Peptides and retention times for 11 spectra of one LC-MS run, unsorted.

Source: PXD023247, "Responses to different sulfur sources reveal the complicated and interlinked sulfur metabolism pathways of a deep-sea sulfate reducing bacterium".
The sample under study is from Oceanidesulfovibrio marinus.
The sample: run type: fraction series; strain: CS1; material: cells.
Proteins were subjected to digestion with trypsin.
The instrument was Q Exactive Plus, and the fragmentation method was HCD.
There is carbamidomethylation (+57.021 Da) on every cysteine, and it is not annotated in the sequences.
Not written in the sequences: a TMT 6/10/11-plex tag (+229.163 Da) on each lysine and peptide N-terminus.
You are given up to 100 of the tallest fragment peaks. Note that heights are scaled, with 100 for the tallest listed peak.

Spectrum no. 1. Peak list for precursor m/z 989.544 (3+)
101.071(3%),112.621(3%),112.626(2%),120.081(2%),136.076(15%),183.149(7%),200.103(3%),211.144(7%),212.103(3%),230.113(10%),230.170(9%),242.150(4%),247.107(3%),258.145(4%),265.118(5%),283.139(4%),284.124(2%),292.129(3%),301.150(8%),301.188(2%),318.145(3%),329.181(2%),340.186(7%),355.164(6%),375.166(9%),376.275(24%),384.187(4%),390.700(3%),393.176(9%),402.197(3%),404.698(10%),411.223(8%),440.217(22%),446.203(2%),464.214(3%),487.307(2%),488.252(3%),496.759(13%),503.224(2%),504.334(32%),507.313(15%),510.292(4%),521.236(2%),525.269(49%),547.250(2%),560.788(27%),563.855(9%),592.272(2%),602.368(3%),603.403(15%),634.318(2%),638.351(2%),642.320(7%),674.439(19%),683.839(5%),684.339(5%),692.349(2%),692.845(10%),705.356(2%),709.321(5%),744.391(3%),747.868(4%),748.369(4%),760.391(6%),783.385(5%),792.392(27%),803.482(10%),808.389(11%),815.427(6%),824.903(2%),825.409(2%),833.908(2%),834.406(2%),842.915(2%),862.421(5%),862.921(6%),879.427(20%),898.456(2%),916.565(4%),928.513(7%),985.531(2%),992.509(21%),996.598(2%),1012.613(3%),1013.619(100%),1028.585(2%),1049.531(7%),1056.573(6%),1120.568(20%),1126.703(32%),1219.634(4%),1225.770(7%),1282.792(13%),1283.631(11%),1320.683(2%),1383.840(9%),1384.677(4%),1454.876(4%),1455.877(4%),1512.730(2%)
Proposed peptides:
1. M[+15.9949]ANM[+15.9949]VALGAYTQATGVLPLEAVQK (confidence 0.99)
Matched peaks:
- 101.071: imm. Q
- 136.076: imm. Y
- 183.149: int. LP-CO
- 200.103: int. QA
- 211.144: int. LP
- 212.103: int. TQ-H2O
- 230.113: int. TQ
- 230.170: cleaved tag
- 242.150: int. ALG
- 247.107: int. YT-H2O
- 258.145: int. TGV
- 265.118: int. YT
- 283.139: int. TQA-H2O
- 292.129: int. GAY
- 301.150: int. TQA
- 329.181: int. ATGV
- 340.186: int. PLE
- 375.166: int. YTQ-H2O
- 376.275: y1
- 393.176: int. YTQ
- 402.197: int. TQAT
- 411.223: int. PLEA
- 464.214: int. AYTQ
- 487.307: y2-NH3
- 504.334: y2
- 507.313: y7(2+)
- 510.292: int. PLEAV
- 563.855: y8(2+)
- 603.403: y3
- 638.351: int. PLEAVQ
- 674.439: y4
- 709.321: b4
- 744.391: b5-CH4SO
- 803.482: y5
- 808.389: b5
- 815.427: b6-CH4SO
- 879.427: b6
- 916.565: y6
- 928.513: b7-CH4SO
- 985.531: b8-CH4SO
- 992.509: b7
- 996.598: y7-NH3
- 1013.619: y7
- 1049.531: b8
- 1056.573: b9-CH4SO
- 1120.568: b9
- 1126.703: y8
- 1219.634: b10-CH4SO
- 1225.770: y9
- 1282.792: y10
- 1283.631: b10
- 1320.683: b11-CH4SO
- 1383.840: y11
- 1384.677: b11
- 1454.876: y12
- 1455.877: y12 13C
- 1512.730: b12
RT (min): 51.7

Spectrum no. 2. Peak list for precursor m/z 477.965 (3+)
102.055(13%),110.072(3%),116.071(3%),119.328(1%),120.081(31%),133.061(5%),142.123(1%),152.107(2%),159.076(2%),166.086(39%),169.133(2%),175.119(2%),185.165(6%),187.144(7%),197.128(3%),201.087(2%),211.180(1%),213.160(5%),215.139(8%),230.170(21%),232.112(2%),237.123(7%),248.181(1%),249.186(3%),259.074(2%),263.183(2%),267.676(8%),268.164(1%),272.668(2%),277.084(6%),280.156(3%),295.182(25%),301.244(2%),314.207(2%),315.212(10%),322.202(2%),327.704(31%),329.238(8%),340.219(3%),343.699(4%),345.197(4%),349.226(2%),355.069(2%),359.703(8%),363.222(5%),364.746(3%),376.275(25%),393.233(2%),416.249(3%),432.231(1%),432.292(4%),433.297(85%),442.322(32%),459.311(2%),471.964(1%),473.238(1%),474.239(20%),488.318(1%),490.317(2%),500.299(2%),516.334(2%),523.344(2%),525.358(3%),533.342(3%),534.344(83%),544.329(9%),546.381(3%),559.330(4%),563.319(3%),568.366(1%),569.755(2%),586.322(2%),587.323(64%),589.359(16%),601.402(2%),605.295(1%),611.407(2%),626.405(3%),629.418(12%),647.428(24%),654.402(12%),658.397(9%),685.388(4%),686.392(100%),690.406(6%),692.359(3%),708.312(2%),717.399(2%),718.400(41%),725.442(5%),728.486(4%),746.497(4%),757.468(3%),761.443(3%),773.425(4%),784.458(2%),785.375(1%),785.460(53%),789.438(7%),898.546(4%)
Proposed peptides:
1. DELVVLTGK (confidence 0.99)
Matched peaks:
- 102.055: imm. E
- 159.076: int. TG
- 185.165: int. LV-CO
- 187.144: int. LT-CO
- 197.128: int. LT-H2O
- 213.160: int. LV
- 215.139: int. LT
- 230.170: cleaved tag
- 267.676: y3(2+)
- 314.207: int. VLT
- 315.212: y4-H2O(2+)
- 345.197: b1
- 364.746: y5-H2O(2+)
- 376.275: y1
- 433.297: y2
- 471.964: parent-H2O(3+)
- 474.239: b2
- 516.334: y3-H2O
- 534.344: y3
- 559.330: a3
- 587.323: b3
- 629.418: y4-H2O
- 647.428: y4
- 658.397: a4
- 686.392: b4
- 728.486: y5-H2O
- 746.497: y5
- 757.468: a5
- 785.460: b5
- 898.546: b6
RT (min): 42.8

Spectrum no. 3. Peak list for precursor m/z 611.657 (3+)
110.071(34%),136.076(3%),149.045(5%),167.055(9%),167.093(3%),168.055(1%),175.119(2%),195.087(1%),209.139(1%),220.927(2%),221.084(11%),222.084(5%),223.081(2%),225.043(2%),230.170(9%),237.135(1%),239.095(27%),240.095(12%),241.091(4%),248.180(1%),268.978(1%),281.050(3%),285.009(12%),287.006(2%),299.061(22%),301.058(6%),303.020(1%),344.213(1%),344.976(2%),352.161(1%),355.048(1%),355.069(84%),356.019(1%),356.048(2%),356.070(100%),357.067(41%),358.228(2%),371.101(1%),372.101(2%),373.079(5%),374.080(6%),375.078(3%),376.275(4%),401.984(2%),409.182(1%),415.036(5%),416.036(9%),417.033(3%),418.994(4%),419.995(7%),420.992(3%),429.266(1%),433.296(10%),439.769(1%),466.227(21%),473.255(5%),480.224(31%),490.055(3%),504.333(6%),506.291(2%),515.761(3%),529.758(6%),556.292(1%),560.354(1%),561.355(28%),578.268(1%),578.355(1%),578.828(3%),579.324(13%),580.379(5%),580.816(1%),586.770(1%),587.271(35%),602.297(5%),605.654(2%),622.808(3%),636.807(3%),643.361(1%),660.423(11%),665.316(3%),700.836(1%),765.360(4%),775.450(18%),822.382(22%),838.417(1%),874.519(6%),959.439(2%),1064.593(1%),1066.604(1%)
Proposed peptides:
1. AGDEYGHVDVGAGK (confidence 0.99)
Matched peaks:
- 110.071: imm. H
- 136.076: imm. Y
- 230.170: cleaved tag
- 352.161: int. HVD
- 358.228: b2
- 376.275: y1
- 409.182: int. GHVD
- 433.296: y2
- 473.255: b3
- 480.224: b7(2+)
- 504.333: y3
- 506.291: y8(2+)
- 529.758: b8(2+)
- 561.355: y4
- 578.268: b9-H2O(2+)
- 587.271: b9(2+)
- 602.297: b4
- 605.654: parent-H2O(3+)
- 636.807: b10(2+)
- 660.423: y5
- 665.316: b11(2+)
- 700.836: b12(2+)
- 765.360: b5
- 775.450: y6
- 822.382: b6
- 874.519: y7
- 959.439: b7
RT (min): 21.1

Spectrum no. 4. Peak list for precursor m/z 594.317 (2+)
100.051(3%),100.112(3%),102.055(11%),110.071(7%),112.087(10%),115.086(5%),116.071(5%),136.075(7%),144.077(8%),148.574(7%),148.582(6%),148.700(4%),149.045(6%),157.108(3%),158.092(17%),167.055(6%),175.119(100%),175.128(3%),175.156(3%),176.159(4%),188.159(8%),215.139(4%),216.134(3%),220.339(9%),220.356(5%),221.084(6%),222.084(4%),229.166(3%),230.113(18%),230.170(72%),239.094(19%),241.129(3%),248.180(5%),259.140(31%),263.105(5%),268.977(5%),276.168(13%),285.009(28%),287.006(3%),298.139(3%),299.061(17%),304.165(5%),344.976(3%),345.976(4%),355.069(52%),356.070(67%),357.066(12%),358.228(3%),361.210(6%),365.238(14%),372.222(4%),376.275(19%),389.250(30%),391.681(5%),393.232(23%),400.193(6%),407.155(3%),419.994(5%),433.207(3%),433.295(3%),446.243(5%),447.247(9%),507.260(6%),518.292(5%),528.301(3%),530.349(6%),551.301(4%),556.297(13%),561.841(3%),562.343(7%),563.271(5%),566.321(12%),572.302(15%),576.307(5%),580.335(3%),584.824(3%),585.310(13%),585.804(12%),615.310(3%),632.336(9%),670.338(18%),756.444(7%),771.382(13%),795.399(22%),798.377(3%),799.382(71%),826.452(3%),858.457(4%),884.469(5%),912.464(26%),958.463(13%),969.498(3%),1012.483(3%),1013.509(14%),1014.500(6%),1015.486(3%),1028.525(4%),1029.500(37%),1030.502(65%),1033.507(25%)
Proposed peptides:
1. YYNEITR (confidence 0.99)
Matched peaks:
- 102.055: imm. E
- 112.087: imm. R-NH3
- 136.075: imm. Y
- 157.108: y1-H2O
- 158.092: y1-NH3
- 175.119: y1
- 230.170: cleaved tag
- 259.140: y2-NH3
- 276.168: y2
- 365.238: a1
- 372.222: y3-NH3
- 389.250: y3
- 393.232: b1
- 407.155: int. YNE
- 518.292: y4
- 528.301: a2
- 556.297: b2
- 585.310: parent-H2O(2+)
- 585.804: parent-NH3(2+)
- 615.310: y5-NH3
- 632.336: y5
- 670.338: b3
- 771.382: a4
- 795.399: y6
- 799.382: b4
- 884.469: a5
- 912.464: b5
- 1013.509: b6
RT (min): 20.8

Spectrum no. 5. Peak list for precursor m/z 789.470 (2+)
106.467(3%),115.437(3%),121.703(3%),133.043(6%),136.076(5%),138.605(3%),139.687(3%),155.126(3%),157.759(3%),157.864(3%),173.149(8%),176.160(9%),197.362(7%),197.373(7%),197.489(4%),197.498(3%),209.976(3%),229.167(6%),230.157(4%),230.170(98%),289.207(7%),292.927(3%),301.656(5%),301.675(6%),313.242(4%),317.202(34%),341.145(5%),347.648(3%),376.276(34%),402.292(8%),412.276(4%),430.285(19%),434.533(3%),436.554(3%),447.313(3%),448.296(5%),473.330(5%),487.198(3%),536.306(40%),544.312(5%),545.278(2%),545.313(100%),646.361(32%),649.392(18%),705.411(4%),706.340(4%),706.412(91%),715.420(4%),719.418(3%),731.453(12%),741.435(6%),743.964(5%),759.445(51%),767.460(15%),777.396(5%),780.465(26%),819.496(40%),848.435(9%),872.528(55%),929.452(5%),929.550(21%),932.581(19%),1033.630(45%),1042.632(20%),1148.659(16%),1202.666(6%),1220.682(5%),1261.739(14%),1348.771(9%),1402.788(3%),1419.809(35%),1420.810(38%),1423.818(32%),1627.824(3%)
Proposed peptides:
1. SLDTLIGLCK (confidence 0.99)
Matched peaks:
- 133.043: imm. C(cam)
- 230.170: cleaved tag
- 289.207: a1
- 317.202: b1
- 376.276: y1
- 402.292: a2
- 412.276: b2-H2O
- 430.285: b2
- 536.306: y2
- 545.313: b3
- 646.361: b4
- 649.392: y3
- 706.412: y4
- 731.453: a5
- 741.435: b5-H2O
- 759.445: b5
- 780.465: parent-H2O(2+)
- 819.496: y5
- 872.528: b6
- 929.550: b7
- 932.581: y6
- 1033.630: y7
- 1042.632: b8
- 1148.659: y8
- 1202.666: b9
- 1261.739: y9
RT (min): 49.0

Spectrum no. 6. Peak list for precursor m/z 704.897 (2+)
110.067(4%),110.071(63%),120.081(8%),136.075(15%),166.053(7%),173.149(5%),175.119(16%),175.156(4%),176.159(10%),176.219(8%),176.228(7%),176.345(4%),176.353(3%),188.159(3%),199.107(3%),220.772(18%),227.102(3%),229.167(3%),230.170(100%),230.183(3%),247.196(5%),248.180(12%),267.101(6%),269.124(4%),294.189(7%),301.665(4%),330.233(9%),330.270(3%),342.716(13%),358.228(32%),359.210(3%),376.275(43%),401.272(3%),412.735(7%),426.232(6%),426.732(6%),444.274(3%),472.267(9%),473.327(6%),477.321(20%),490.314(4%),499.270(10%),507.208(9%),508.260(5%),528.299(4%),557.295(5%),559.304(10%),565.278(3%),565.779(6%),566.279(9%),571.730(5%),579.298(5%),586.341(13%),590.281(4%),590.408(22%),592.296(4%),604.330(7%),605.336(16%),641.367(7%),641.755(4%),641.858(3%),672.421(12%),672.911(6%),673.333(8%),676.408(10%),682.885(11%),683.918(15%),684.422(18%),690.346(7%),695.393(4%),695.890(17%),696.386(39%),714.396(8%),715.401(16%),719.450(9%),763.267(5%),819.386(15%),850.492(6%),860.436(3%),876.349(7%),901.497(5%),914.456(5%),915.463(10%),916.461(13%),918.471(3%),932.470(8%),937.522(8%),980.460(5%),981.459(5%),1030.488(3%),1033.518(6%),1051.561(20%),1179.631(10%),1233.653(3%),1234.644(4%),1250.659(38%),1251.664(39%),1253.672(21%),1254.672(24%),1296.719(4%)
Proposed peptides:
1. QNSMELTK (confidence 0.99)
Matched peaks:
- 230.170: cleaved tag
- 330.233: a1
- 358.228: b1
- 376.275: y1
- 444.274: a2
- 472.267: b2
- 477.321: y2
- 559.304: b3
- 590.408: y3
- 690.346: b4
- 695.890: parent-H2O(2+)
- 696.386: parent-NH3(2+)
- 719.450: y4
- 819.386: b5
- 850.492: y5
- 914.456: b6-H2O
- 932.470: b6
- 937.522: y6
- 1033.518: b7
- 1051.561: y7
RT (min): 24.1

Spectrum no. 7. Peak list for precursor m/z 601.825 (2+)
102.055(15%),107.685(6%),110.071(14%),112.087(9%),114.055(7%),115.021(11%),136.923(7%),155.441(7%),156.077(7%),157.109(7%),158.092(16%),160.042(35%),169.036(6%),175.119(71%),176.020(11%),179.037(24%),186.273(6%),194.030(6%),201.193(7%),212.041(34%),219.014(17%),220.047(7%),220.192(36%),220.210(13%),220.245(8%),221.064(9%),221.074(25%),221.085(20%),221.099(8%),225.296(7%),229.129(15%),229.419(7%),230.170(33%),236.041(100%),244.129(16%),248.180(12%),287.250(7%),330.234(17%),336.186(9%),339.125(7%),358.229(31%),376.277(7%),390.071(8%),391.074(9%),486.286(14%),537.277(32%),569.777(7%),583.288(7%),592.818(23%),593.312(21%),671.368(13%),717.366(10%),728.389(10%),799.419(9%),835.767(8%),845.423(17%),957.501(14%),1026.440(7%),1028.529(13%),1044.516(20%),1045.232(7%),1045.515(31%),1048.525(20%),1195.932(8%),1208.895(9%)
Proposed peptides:
1. QQNAGASAAR (confidence 0.99)
Matched peaks:
- 112.087: imm. R-NH3
- 157.109: y1-H2O
- 158.092: y1-NH3
- 175.119: y1
- 229.129: y2-NH3
- 230.170: cleaved tag
- 330.234: a1
- 358.229: b1
- 486.286: b2
- 592.818: parent-H2O(2+)
- 593.312: parent-NH3(2+)
- 671.368: b4
- 717.366: y8
- 728.389: b5
- 799.419: b6
- 845.423: y9
- 957.501: b8
- 1028.529: b9
RT (min): 6.8

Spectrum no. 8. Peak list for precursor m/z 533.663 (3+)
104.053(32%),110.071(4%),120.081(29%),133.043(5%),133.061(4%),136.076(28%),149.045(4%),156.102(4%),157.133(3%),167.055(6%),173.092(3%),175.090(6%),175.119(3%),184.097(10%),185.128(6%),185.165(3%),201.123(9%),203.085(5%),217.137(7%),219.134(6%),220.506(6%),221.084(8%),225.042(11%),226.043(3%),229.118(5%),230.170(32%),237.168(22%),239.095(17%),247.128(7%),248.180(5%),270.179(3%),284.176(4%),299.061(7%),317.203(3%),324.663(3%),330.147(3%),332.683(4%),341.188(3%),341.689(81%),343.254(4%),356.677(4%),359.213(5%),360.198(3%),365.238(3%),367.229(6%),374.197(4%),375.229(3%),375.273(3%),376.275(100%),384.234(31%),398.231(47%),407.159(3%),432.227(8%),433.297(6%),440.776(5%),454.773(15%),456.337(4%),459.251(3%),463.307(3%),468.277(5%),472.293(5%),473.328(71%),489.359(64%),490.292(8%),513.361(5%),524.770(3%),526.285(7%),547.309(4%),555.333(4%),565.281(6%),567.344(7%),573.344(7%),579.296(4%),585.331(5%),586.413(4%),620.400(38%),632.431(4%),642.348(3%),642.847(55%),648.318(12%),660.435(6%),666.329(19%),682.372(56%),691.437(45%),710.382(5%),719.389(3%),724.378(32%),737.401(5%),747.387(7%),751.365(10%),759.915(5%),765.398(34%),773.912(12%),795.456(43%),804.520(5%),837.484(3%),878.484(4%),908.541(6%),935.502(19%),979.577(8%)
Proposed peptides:
1. HTVDIIAMLK (confidence 0.99)
Matched peaks:
- 104.053: imm. M
- 110.071: imm. H
- 157.133: int. IA-CO
- 175.090: int. AM-CO
- 185.128: int. IA
- 201.123: int. TV
- 203.085: int. AM
- 229.118: int. DI
- 230.170: cleaved tag
- 284.176: b3(2+)
- 332.683: b4-H2O(2+)
- 341.689: b4(2+)
- 367.229: b1
- 376.275: y1
- 398.231: b5(2+)
- 454.773: b6(2+)
- 468.277: b2
- 489.359: y2
- 490.292: b7(2+)
- 567.344: b3
- 620.400: y3
- 682.372: b4
- 691.437: y4
- 795.456: b5
- 804.520: y5
- 908.541: b6
- 979.577: b7
RT (min): 47.7

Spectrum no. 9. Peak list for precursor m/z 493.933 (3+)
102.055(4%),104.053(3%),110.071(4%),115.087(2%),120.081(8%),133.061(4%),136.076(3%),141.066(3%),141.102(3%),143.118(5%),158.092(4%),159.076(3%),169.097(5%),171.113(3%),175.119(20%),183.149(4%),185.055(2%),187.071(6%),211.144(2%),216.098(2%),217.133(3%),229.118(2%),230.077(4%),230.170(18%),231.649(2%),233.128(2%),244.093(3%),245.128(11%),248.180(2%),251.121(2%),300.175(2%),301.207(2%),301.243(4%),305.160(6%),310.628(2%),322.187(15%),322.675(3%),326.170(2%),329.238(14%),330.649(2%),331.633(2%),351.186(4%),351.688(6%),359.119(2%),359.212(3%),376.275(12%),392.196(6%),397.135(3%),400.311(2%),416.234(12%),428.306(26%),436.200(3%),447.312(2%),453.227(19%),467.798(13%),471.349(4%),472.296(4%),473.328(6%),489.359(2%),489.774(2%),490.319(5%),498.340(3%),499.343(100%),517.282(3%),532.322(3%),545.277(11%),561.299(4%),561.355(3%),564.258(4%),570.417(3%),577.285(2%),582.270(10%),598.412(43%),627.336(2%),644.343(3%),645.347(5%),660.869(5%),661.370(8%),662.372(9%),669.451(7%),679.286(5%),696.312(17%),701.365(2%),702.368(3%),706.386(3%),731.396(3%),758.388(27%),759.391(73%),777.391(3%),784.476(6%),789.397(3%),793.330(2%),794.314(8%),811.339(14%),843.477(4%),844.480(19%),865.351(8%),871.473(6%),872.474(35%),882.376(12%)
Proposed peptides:
1. VVAVADNEMFR (confidence 0.99)
Matched peaks:
- 102.055: imm. E
- 104.053: imm. M
- 120.081: imm. F
- 143.118: int. VA-CO
- 158.092: y1-NH3
- 159.076: int. AD-CO
- 171.113: int. VA
- 175.119: y1
- 187.071: int. AD
- 216.098: int. NE-CO
- 230.077: int. DN
- 230.170: cleaved tag
- 244.093: int. NE
- 301.243: a1
- 305.160: y2-NH3
- 322.187: y2
- 329.238: b1
- 359.119: int. DNE
- 400.311: a2
- 428.306: b2
- 436.200: y3-NH3
- 453.227: y3
- 471.349: a3
- 499.343: b3
- 564.258: y4-H2O
- 570.417: a4
- 582.270: y4
- 598.412: b4
- 669.451: b5
- 679.286: y5-NH3
- 696.312: y5
- 784.476: b6
- 793.330: y6-H2O
- 794.314: y6-NH3
- 811.339: y6
- 865.351: y7-NH3
- 882.376: y7
RT (min): 38.2

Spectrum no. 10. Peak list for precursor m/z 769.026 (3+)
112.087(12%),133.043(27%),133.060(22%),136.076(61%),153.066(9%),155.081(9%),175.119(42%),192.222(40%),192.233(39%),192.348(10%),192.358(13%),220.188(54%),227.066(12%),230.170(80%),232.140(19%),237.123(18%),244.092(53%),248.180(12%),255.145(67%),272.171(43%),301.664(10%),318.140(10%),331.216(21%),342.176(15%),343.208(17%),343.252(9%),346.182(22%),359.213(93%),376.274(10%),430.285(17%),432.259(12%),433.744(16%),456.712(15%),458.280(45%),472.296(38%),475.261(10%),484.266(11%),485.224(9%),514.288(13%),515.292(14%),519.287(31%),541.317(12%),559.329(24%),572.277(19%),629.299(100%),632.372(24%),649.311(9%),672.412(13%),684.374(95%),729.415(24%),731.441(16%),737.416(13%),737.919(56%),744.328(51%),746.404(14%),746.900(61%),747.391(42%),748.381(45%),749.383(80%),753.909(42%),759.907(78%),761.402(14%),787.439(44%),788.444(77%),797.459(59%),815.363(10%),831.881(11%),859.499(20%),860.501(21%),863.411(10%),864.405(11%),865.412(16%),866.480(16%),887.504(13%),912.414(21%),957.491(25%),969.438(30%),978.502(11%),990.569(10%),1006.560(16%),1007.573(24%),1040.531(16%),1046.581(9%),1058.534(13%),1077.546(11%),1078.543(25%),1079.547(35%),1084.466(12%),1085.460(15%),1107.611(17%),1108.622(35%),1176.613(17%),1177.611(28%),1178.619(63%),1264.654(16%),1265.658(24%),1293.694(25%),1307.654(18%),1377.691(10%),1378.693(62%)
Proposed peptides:
1. ELPDLCTYDGPADGPEGNR (confidence 0.99)
Matched peaks:
- 112.087: imm. R-NH3
- 133.043: imm. C(cam)
- 136.076: imm. Y
- 175.119: y1
- 230.170: cleaved tag
- 244.092: int. ADG
- 331.216: a1
- 346.182: y3
- 359.213: b1
- 456.712: y9(2+)
- 472.296: b2
- 485.224: y10(2+)
- 572.277: y5
- 629.299: y6
- 684.374: b4
- 744.328: y7
- 797.459: b5
- 815.363: y8
- 912.414: y9
- 957.491: b6
- 969.438: y10
- 1040.531: b7-H2O
- 1058.534: b7
- 1084.466: y11
- 1085.460: y11 13C
RT (min): 35.9

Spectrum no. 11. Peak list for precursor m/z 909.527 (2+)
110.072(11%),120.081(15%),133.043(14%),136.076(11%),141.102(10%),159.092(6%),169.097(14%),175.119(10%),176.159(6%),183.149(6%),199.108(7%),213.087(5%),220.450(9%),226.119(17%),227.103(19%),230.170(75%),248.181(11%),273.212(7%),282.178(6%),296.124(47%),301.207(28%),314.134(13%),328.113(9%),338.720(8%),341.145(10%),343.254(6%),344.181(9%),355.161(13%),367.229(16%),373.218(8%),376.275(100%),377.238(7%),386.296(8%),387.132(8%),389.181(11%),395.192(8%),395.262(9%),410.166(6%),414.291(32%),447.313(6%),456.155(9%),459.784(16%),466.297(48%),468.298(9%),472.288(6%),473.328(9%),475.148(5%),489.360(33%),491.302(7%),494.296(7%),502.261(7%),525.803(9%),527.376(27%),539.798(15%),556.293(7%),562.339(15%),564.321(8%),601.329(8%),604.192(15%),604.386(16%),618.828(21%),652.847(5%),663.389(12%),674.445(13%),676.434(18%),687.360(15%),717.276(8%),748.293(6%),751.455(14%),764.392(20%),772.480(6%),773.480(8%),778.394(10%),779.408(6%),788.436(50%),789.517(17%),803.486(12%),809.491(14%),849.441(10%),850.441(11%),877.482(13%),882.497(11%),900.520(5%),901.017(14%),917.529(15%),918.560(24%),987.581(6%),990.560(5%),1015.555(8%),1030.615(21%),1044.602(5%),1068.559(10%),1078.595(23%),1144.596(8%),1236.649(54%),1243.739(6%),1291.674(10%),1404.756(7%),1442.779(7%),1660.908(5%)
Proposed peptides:
1. AILFENLPEADK (confidence 0.99)
Matched peaks:
- 120.081: imm. F
- 230.170: cleaved tag
- 273.212: a1
- 301.207: b1
- 376.275: y1
- 386.296: a2
- 414.291: b2
- 491.302: y2
- 527.376: b3
- 562.339: y3
- 674.445: b4
- 788.436: y5
- 803.486: b5
- 900.520: parent-H2O(2+)
- 901.017: parent-NH3(2+)
- 917.529: b6
- 1015.555: y7
- 1030.615: b7
- 1144.596: y8
- 1291.674: y9
- 1404.756: y10
- 1442.779: b11
RT (min): 48.8